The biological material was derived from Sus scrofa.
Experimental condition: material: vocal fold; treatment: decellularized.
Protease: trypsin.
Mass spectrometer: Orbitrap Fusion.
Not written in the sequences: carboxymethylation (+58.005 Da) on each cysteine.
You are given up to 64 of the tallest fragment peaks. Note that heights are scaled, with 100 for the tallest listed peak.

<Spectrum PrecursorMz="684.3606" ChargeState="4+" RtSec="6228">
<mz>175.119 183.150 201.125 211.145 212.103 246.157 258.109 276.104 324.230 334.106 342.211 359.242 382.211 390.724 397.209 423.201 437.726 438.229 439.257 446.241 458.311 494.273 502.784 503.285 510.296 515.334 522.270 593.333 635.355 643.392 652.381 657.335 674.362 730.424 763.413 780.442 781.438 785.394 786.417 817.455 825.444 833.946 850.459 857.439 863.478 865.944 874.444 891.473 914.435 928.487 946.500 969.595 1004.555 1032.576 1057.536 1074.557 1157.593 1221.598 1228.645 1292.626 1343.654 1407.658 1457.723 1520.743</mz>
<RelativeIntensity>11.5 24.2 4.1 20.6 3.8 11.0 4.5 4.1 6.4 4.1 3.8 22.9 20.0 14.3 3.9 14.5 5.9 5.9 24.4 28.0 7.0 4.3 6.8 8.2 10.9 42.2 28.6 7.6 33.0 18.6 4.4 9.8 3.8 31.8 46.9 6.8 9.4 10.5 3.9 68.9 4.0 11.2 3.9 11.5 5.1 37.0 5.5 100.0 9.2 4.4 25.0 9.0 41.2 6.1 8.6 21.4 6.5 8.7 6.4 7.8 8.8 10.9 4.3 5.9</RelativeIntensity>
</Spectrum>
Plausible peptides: {"DAVHVLQQLPLLDAM[Oxidation]QESSQGVLAR": "99%"}
Chemical formula: C117H196N34O39S
Theoretical neutral mass: 2733.4120 Da
Precursor mass error: +0.5 ppm
Matched intensity: 88%
Backbone bonds with an ion: 20 of 24
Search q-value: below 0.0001
From protein: BPI fold containing family B member 1 (BPIFB1, A0A4X1T1S8)
Protein's organism: Sus scrofa
Neutral mass: 2733.413 Da
Identified fragments: [(175.119, "y1"), (183.150, "internal LP-CO"), (211.145, "internal LP"), (212.103, "b4++"), (246.157, "y2"), (258.109, "internal QE"), (276.104, "internal M[Oxidation]Q"), (324.230, "internal LPL"), (334.106, "internal DAM[Oxidation]"), (359.242, "y3"), (382.211, "b7++"), (423.201, "b4"), (437.726, "b8-NH3++"), (438.229, "b8-NH3++ iso1"), (439.257, "internal PLLD"), (446.241, "b8++"), (458.311, "y4"), (494.273, "b9-NH3++"), (502.784, "b9++"), (503.285, "b9++ iso1"), (510.296, "internal PLLDA"), (515.334, "y5"), (522.270, "b5"), (635.355, "b6"), (643.392, "y6"), (657.335, "internal PLLDAM[Oxidation]"), (730.424, "y7"), (763.413, "b7"), (817.455, "y8"), (833.946, "y16-CH4SO++"), (857.439, "y16-NH3++"), (863.478, "a8"), (865.944, "y16++"), (874.444, "b8-NH3"), (891.473, "b8"), (928.487, "y9-H2O"), (946.500, "y9"), (1004.555, "b9"), (1057.536, "y10-NH3"), (1074.557, "y10"), (1157.593, "y11-CH4SO"), (1221.598, "y11"), (1292.626, "y12"), (1343.654, "y13-CH4SO"), (1407.658, "y13"), (1520.743, "y14")]